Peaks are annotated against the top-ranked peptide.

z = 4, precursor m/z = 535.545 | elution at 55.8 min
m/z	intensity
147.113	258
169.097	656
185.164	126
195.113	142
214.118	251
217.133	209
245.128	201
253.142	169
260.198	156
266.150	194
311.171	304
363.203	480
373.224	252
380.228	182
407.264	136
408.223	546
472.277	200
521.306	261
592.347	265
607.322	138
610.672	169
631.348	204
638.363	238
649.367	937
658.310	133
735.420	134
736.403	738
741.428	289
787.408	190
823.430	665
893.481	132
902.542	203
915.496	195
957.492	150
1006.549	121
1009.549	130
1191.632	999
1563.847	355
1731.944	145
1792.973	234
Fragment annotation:
147.113 → y1
260.198 → y2
407.264 → y3
521.306 → y4
592.347 → y5
649.367 → y6
736.403 → y7
823.430 → y8
1191.632 → y12
1563.847 → y15
1731.944 → y17
214.118 → b3
311.171 → b4
408.223 → b5
380.228 → a5
169.097 → internal-AP
195.113 → internal-PP
217.133 → internal-PF-CO
245.128 → internal-PF
266.150 → internal-APP
363.203 → internal-APPP
373.224 → internal-PFK
607.322 → internal-PPPAPF
638.363 → internal-PPAPFK
Proposed sequence: AAAPPPAPFKPTGLSSGANFIK (prob. 99%)
Chemical formula: C100H155N25O27
Monoisotopic mass: 2138.1524 Da
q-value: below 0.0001
Protein match: SH3 domain-containing protein (SMACR_07376, A0A8S8ZRZ9)
Position in protein: 200-221
Species: Sordaria macrospora
Order not fixed by the main ion series: P6-A7, P8-K10, P11-L14

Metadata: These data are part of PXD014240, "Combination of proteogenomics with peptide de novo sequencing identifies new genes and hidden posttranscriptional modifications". Organism(s): Sordaria macrospora. The sample: strain: R19027 (wild type); genotype: wild type; genome: PRJNA391581; material: mycelium; time: 7 days; medium: BMM liquid medium; method: trypsin digestion, pH 8. Enzyme used for proteolysis: trypsin.